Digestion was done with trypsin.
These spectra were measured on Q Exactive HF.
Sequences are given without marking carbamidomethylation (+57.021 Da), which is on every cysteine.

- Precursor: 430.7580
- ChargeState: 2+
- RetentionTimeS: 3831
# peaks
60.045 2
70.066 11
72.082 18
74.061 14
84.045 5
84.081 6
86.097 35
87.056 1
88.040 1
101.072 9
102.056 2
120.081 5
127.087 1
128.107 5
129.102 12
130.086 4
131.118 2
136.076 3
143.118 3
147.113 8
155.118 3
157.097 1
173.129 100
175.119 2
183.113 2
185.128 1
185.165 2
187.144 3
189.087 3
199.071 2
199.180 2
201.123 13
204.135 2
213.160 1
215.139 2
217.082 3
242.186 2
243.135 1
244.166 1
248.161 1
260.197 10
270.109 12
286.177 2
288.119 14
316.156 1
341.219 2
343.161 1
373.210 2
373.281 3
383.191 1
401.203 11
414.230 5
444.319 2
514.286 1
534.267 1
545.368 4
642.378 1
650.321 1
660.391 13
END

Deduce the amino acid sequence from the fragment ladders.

The precursor is at m/z 430.7580, its charge is 2+, and its neutral mass is 859.501 Da.

Reading the y ions from the C-terminus, with water plus a proton (19.018) as the start:
y1 147.113: +128.095 = K
y2 260.197: +113.084 = L/I
y3 373.281: +113.084 = L/I
y4 444.319: +71.038 = A
y5 545.368: +101.049 = T
y6 660.391: +115.023 = D
From: last y ion; to: whole peptide (MH+); difference: 200.12 = a gap that may be L/I + S, or T + V (this step gives no order)

So far the sequence reads [200.12 Da]DTALLK, with masses in place of the unread parts. Mass does not tell L from I, so L stands for either.

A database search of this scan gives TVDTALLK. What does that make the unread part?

The gap of 200.12 is TV, calculated 200.116.
Whole peptide: calculated 859.501 Da, measured 859.501.

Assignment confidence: firm, 99%
Explained peaks: 173.129 = a2; 86.097 = imm L/I; 72.082 = imm V; 288.119 = internal DTA; 74.061 = a1; 660.391 = y6; 201.123 = b2; 270.109 = internal DTA-H2O; 129.102 = y1-H2O; 401.203 = internal DTAL; 260.197 = y2; 147.113 = y1; 84.081 = imm K-NH3; 545.368 = y5; 130.086 = y1-NH3; 217.082 = internal DT; 373.281 = y3; 189.087 = internal DT-CO; 199.071 = internal DT-H2O; 242.186 = y2-H2O; 444.319 = y4; 183.113 = b2-H2O; 286.177 = internal TAL; 185.128 = internal AL; 88.040 = imm D; 642.378 = y6-H2O